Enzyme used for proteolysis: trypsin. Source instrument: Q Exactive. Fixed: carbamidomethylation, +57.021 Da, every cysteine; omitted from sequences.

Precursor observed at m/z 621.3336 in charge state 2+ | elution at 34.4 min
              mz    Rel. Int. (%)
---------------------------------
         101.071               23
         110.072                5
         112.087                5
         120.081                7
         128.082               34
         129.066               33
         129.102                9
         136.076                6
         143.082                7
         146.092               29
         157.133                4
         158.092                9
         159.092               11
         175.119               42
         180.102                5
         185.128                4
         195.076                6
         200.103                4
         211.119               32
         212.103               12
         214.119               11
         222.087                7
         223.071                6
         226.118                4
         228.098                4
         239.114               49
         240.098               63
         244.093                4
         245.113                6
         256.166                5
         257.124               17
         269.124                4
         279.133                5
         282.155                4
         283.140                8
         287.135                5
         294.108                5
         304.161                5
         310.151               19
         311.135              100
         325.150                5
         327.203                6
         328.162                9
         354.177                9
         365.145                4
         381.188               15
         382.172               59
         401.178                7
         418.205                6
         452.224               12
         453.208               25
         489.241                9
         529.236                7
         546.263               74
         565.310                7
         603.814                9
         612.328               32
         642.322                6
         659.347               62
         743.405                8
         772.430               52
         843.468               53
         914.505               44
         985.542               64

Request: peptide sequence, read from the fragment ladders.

The precursor's neutral mass is 1240.653 Da, given m/z 621.3336 and charge 2+.

y ladder (C-terminus first), start = water + proton (19.018):
y1 175.119: +156.101 = R
y2 304.161: +129.042 = E
y3 418.205: +114.044 = N
y4 489.241: +71.036 = A
y5 546.263: +57.022 = G
y6 659.347: +113.084 = L/I
y7 772.430: +113.083 = L/I
y8 843.468: +71.038 = A
y9 914.505: +71.037 = A
y10 985.542: +71.037 = A
Going from the last y ion to the whole peptide (MH+): 256.12 = tentatively Q + Q

The b ladder begins at 1.007 (a proton) and is read from the N-terminus:
b2 257.124: +256.117 = tentatively Q + Q
b3 328.162: +71.038 = A

Sequence with mass gaps: <gap 256.117>AAALLGANER. L = Leu or Ile.

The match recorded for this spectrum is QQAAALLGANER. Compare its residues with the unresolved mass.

256.117 Da is QQ, whose residues add up to 256.117.
Calculated mass 1240.652 Da; observed 1240.653 Da.

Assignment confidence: 0.99
Marked peaks: 101.071: a1+ | 112.087: R-NH3 immonium | 129.066: internal-GA | 143.082: internal-AA | 157.133: internal-AL-CO | 158.092: y1-NH3+ | 175.119: y1+ | 185.128: internal-AL | 200.103: internal-QA | 214.119: internal-AAA | 239.114: b2-H2O+ | 240.098: b2-NH3+ | 244.093: internal-NE | 256.166: internal-AAL | 257.124: b2+ | 287.135: y2-NH3+ | 304.161: y2+ | 310.151: b3-H2O+ | 311.135: b3-NH3+ | 327.203: internal-AAAL | 328.162: b3+ | 381.188: b4-H2O+ | 382.172: b4-NH3+ | 401.178: y3-NH3+ | 418.205: y3+ | 452.224: b5-H2O+ | 453.208: b5-NH3+ | 489.241: y4+ | 529.236: y5-NH3+ | 546.263: y5+ | 565.310: b6-H2O+ | 612.328: prec-H2O++ | 642.322: y6-NH3+ | 659.347: y6+ | 772.430: y7+ | 843.468: y8+ | 914.505: y9+ | 985.542: y10+